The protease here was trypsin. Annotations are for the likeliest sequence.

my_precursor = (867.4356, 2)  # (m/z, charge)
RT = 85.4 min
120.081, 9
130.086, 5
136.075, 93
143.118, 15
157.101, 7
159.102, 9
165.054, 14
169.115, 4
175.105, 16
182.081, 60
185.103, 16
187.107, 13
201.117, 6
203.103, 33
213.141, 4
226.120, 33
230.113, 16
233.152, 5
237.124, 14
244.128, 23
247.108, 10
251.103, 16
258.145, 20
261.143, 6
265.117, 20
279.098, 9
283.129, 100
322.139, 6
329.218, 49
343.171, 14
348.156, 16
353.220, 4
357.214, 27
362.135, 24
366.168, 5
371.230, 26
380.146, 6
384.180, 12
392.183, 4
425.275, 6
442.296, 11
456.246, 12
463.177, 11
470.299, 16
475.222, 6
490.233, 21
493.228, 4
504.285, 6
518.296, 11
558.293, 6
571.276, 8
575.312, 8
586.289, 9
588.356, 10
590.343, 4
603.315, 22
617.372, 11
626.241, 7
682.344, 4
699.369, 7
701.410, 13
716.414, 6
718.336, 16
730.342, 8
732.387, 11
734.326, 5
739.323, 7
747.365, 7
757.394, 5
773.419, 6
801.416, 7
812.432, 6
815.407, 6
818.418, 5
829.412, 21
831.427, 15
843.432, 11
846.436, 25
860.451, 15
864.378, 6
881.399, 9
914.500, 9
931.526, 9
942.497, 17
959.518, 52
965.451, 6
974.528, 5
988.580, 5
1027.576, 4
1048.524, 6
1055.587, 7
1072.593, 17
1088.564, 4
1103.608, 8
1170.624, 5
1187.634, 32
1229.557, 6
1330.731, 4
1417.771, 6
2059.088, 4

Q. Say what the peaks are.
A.
m/z 182.081: y1 +Y
m/z 283.129: y2 +T
m/z 384.180: y3 +T
m/z 187.107: b2 +VS
m/z 244.128: b3 +G
m/z 357.214: b4 +I
m/z 470.299: b5 +L
m/z 617.372: b6 +F
m/z 732.387: b7 +D
m/z 846.436: b8 +N
m/z 959.518: b9 +I
m/z 1072.593: b10 +I
m/z 1187.634: b11 +D
m/z 265.117: y2-H2O
m/z 366.168: y3-H2O
m/z 226.120: b3-H2O
m/z 829.412: b8-NH3
m/z 942.497: b9-NH3
m/z 1055.587: b10-NH3
m/z 329.218: a4
m/z 931.526: a9
m/z 203.103: internal-TT
m/z 251.103: internal-DY-CO
m/z 258.145: internal-SGI
m/z 279.098: internal-DY
m/z 362.135: internal-DYT-H2O
m/z 371.230: internal-SGIL
m/z 380.146: internal-DYT
m/z 392.183: internal-IDY
m/z 456.246: internal-DNII
m/z 490.233: internal-LFDN
m/z 493.228: internal-IDYT
m/z 120.081: imm(F)
m/z 136.075: imm(Y)

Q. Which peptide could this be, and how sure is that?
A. VSGILFDNIIDYTTY (99%)